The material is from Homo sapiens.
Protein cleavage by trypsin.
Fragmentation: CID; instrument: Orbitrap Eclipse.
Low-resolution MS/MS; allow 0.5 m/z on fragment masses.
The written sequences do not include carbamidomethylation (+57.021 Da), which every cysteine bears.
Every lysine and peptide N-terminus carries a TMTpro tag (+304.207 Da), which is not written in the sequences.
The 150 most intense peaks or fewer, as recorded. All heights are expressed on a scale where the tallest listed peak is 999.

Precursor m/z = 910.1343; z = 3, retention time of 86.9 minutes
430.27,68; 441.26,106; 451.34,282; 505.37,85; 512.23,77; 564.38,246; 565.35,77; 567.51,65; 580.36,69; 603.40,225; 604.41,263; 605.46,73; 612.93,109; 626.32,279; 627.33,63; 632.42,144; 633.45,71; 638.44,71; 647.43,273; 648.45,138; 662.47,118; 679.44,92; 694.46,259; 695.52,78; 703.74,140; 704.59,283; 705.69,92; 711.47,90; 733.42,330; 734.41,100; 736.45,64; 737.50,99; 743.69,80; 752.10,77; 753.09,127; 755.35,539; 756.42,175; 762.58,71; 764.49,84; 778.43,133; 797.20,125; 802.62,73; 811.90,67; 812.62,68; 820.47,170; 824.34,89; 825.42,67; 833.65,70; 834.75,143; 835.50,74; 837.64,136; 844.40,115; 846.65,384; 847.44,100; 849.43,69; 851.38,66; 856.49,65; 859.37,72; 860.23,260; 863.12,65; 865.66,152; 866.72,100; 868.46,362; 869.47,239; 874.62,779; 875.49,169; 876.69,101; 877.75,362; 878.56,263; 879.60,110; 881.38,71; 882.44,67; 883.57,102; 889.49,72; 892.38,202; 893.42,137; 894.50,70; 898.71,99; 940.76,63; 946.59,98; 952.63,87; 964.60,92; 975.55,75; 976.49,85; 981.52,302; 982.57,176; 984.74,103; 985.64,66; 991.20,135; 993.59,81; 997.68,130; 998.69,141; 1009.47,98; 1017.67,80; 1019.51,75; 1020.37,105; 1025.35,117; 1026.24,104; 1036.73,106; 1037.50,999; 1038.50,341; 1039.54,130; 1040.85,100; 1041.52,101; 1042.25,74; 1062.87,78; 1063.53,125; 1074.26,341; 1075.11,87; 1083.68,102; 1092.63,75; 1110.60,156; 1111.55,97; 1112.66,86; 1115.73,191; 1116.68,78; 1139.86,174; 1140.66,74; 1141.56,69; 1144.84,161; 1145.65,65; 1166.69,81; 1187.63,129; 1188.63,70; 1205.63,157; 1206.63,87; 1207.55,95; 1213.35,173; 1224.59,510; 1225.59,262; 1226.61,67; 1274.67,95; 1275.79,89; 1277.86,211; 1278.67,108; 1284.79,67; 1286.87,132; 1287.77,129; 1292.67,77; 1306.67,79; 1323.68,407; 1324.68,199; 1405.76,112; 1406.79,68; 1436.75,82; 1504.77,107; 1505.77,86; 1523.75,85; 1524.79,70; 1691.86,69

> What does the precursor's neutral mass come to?
From (m/z − 1.00728) × 3 we get 2727.381 Da.

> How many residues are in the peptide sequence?
22 residues long.

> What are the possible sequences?
SLVESGCPASIVNELIENAHER
ID confidence: 0.99

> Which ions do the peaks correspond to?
[(1037.50, "b7"), (874.62, "b14++"), (755.35, "y6"), (1224.59, "y10"), (1323.68, "y11"), (846.65, "y15++"), (868.46, "y7"), (1038.50, "b7 13C"), (733.42, "b4"), (981.52, "y8"), (626.32, "y5"), (604.41, "b3"), (1225.59, "y10 13C"), (869.47, "y7 13C"), (1277.86, "b21++"), (1324.68, "y11 13C"), (982.57, "y8 13C"), (756.42, "y6 13C"), (1213.35, "b20++"), (820.47, "b5"), (1144.84, "b19++"), (1205.63, "b9"), (1110.60, "y9"), (998.69, "y18++"), (1187.63, "b9-H2O"), (753.09, "b12++"), (662.47, "y11++"), (1405.76, "b11"), (612.93, "y10++"), (1504.77, "b12"), (441.26, "y3"), (734.41, "b4 13C"), (1111.55, "y9 13C"), (1207.55, "y10-NH3"), (1274.67, "b10-H2O"), (1275.79, "b10-H2O 13C"), (1505.77, "b12 13C"), (1523.75, "y13"), (505.37, "b2"), (1436.75, "y12"), (1306.67, "y11-NH3"), (1292.67, "b10"), (512.23, "y4"), (1092.63, "y9-H2O"), (1019.51, "b7-H2O"), (605.46, "b3 13C"), (762.58, "y13++"), (1524.79, "y13 13C"), (1188.63, "b9-H2O 13C"), (1691.86, "y15"), (1406.79, "b11 13C"), (851.38, "y7-NH3"), (627.33, "y5 13C")]

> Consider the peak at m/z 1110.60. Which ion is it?
m/z 1110.60: y9, the last 9 residues (ELIENAHER), charge 1+.

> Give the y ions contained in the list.
y3, y4, y5, y6, y7, y8, y9, y10, y11, y12, y13, y15 and y18.

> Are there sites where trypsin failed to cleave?
None present.

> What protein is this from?
E3 ubiquitin-protein ligase NRDP1 (RNF41, Q9H4P4), residues 232 to 253.